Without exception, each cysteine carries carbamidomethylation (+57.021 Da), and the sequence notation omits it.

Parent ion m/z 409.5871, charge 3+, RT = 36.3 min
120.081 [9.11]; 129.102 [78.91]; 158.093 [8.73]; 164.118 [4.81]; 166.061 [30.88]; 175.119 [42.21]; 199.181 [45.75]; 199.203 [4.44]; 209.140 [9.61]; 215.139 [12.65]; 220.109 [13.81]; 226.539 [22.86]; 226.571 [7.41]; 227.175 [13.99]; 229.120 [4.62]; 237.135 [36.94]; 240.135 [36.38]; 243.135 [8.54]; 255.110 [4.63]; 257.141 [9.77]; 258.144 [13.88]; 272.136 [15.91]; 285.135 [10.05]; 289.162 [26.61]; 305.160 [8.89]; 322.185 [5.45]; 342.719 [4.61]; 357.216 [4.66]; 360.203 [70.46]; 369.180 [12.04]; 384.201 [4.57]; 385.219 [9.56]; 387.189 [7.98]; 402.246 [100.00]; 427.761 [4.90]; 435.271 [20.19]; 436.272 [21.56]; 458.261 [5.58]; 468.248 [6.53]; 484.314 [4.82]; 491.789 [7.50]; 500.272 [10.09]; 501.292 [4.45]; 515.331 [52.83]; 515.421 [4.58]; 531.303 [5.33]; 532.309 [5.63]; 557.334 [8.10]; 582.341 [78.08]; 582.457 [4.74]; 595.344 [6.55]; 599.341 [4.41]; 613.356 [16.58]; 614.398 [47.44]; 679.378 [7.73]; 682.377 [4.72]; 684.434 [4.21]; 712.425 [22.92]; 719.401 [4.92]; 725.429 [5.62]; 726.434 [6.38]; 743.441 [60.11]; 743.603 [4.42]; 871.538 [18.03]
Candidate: LLEKEVILNR
Conf.: 99%
Modified residues: none; Chemical formula: C55H99N15O16; Monoisotopic mass: 1225.7394 Da; Precursor mass error: +0.0 ppm; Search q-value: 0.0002; From protein: ARM repeat-containing protein (FOMPIDRAFT_1021981, S8FSW9); Location: 313-322
Annotated peaks:
m/z 402.246: y3
m/z 743.441: y6
m/z 515.331: y4
m/z 614.398: y5
m/z 199.181: a2
m/z 175.119: y1
m/z 240.135: int. EK-18
m/z 289.162: y2
m/z 712.425: b6
m/z 436.272: y7(2+)
m/z 871.538: y7
m/z 613.356: b5
m/z 272.136: y2-17
m/z 227.175: b2
m/z 258.144: int. EK
m/z 215.139: int. LE-28
m/z 369.180: int. EKE-18
m/z 500.272: int. LEKE
m/z 385.219: y3-17
m/z 158.093: y1-17
m/z 243.135: int. LE
m/z 557.334: y9(2+)
m/z 387.189: int. EKE
m/z 491.789: y8-18(2+)
m/z 595.344: b5-18
m/z 725.429: y6-18
m/z 427.761: y7-17(2+)
m/z 484.314: b4
m/z 357.216: int. KEV
m/z 229.120: int. EV
m/z 684.434: a6

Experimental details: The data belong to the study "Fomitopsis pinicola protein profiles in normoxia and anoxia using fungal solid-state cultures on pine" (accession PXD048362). The analysed material came from Fomitopsis pinicola. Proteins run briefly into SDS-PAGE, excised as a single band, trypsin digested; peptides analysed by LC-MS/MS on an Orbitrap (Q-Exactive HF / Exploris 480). The peptides come from proteins digested with trypsin. Instrument: Orbitrap Exploris 480.